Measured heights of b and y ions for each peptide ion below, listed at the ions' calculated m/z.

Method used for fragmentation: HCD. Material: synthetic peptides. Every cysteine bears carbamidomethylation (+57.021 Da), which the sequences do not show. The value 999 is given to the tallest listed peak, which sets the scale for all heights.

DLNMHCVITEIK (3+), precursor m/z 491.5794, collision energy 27
999.529 [177] <y8>
862.470 [323] <y7>
622.810 [999] <y10^2+>
603.371 [479] <y5>
565.788 [178] <y9^2+>
500.268 [480] <y8^2+>
492.225 [286] <b8^2+>
490.287 [328] <y4>
260.197 [362] <y2>
229.118 [321] <b2>

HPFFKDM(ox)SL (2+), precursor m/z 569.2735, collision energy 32
1000.481 [296] <y8>
903.428 [200] <y7>
772.378 [30] <b6>
756.360 [206] <y6>
657.351 [13] <b5>
609.291 [106] <y5>
529.256 [23] <b4>
503.726 [140] <b8^2+>
500.744 [258] <y8^2+>
460.210 [32] <b7^2+>
386.692 [22] <b6^2+>
382.187 [24] <b3>
366.169 [24] <y3>
235.119 [469] <b2>
219.134 [85] <y2>
132.102 [34] <y1>
110.071 [999] <Imm-H>

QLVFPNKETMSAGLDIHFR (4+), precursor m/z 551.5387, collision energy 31
1146.572 [52] <y10>
1015.532 [275] <y9>
928.500 [280] <y8>
858.430 [440] <y15^2+>
857.463 [755] <y7>
809.904 [130] <y14^2+>
800.441 [156] <y6>
752.882 [145] <y13^2+>
687.357 [999] <y5>
624.314 [190] <y11^2+>
621.645 [217] <y16^3+>
573.790 [175] <y10^2+>
572.623 [639] <y15^3+>
572.330 [501] <y4>
540.272 [60] <y14^3+>
508.270 [453] <y9^2+>
502.257 [75] <y13^3+>
464.754 [248] <y8^2+>
459.246 [795] <y3>
429.235 [582] <y7^2+>
400.724 [53] <y6^2+>
344.182 [235] <y5^2+>
341.218 [177] <b3>
322.187 [470] <y2>
286.669 [539] <y4^2+>
242.150 [345] <b2>
230.127 [300] <y3^2+>
175.119 [323] <y1>

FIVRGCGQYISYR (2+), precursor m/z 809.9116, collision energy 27
1444.704 [763] <b12>
1194.609 [590] <b10>
1103.494 [999] <y9>
918.461 [463] <b8>
886.442 [304] <y7>
701.362 [316] <y5>
516.329 [395] <b4>
261.160 [412] <b2>
175.119 [830] <y1>

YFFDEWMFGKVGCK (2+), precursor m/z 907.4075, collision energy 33
1650.744 [39] <y13>
1503.676 [325] <y12>
1450.650 [60] <b11>
1356.608 [344] <y11>
1241.581 [214] <y10>
1112.538 [609] <y9>
926.459 [839] <y8>
888.356 [86] <b6>
825.876 [119] <y13^2+>
795.418 [981] <y7>
752.342 [133] <y12^2+>
702.277 [121] <b5>
678.807 [49] <y11^2+>
648.350 [736] <y6>
621.294 [49] <y10^2+>
591.328 [210] <y5>
573.234 [146] <b4>
556.773 [39] <y9^2+>
463.233 [434] <y4>
458.207 [68] <b3>
364.165 [667] <y3>
311.139 [999] <b2>
307.143 [217] <y2>
147.113 [385] <y1>

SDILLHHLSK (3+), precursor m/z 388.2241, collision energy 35
847.515 [86] <y7>
734.431 [277] <y6>
679.377 [94] <b6>
621.347 [459] <y5>
484.288 [485] <y4>
424.261 [270] <y7^2+>
367.719 [247] <y6^2+>
347.229 [186] <y3>
311.177 [413] <y5^2+>
242.648 [91] <y4^2+>
234.145 [276] <y2>
203.066 [331] <b2>
147.113 [999] <y1>

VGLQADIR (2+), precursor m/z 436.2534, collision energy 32
772.431 [374] <y7>
715.410 [78] <y6>
697.388 [1] <b7>
602.326 [341] <y5>
474.267 [241] <y4>
469.277 [2] <b5>
403.230 [73] <y3>
398.240 [8] <b4>
386.719 [1] <y7^2+>
358.208 [15] <y6^2+>
301.666 [22] <y5^2+>
288.203 [999] <y2>
270.181 [40] <b3>
237.637 [2] <y4^2+>
175.119 [124] <y1>
157.097 [103] <b2>

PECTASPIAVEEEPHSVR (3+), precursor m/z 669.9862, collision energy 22
1413.620 [56] <b13>
1152.564 [219] <y10>
1081.527 [223] <y9>
1026.492 [102] <b10>
982.459 [545] <y8>
955.949 [195] <y17^2+>
927.424 [396] <b9>
917.420 [68] <b17^2+>
891.428 [999] <y16^2+>
856.387 [104] <b8>
853.416 [354] <y7>
824.370 [80] <b15^2+>
811.413 [290] <y15^2+>
760.889 [316] <y14^2+>
725.370 [381] <y13^2+>
724.374 [210] <y6>
681.854 [490] <y12^2+>
646.250 [234] <b6>
595.331 [604] <y5>
576.786 [93] <y10^2+>
559.218 [86] <b5>
541.267 [234] <y9^2+>
491.733 [92] <y8^2+>
427.212 [83] <y7^2+>
387.133 [103] <b3>
361.219 [76] <y3>
298.169 [279] <y5^2+>
227.103 [320] <b2>
175.119 [58] <y1>

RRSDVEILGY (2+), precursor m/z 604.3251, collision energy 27
1026.569 [30] <b9>
969.548 [51] <b8>
856.464 [94] <b7>
743.379 [92] <b6>
693.382 [104] <y6>
614.337 [55] <b5>
594.313 [20] <y5>
515.268 [387] <b4>
513.788 [601] <b9^2+>
485.277 [999] <b8^2+>
465.271 [51] <y4>
428.735 [599] <b7^2+>
372.193 [599] <b6^2+>
352.187 [125] <y3>
313.210 [55] <b2>
307.672 [25] <b5^2+>
239.103 [224] <y2>
182.081 [296] <y1>